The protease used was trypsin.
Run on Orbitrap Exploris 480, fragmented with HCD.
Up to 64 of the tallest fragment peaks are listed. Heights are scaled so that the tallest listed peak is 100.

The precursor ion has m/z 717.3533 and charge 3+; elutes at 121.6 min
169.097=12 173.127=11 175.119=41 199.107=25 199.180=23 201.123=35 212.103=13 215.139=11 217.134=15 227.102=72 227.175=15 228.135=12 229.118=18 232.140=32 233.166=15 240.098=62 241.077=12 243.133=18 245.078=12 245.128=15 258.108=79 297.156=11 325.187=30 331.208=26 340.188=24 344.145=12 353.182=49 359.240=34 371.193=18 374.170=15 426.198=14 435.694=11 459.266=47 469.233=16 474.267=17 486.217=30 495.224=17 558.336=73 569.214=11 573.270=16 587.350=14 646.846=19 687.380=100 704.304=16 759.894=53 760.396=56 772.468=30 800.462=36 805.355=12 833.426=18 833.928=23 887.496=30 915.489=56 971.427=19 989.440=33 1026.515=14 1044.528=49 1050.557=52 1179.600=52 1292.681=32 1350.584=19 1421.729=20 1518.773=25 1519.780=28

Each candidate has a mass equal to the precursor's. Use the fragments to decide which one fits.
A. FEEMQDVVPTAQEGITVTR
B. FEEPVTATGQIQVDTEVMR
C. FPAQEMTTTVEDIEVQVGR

C fits best.

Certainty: 0.99
Fragment matches:
175.12 y_1
217.13 a_2
232.14 y_2
245.13 b_2
297.16 int. PAQ
331.21 y_3
344.15 int. VED
426.20 int. PAQE
459.27 y_4
558.34 y_5
573.27 b_5
687.38 y_6
704.30 b_6
800.46 y_7
805.36 b_7
915.49 y_8
989.44 b_9-H2O
1026.52 y_9-H2O
1044.53 y_9
1350.58 b_12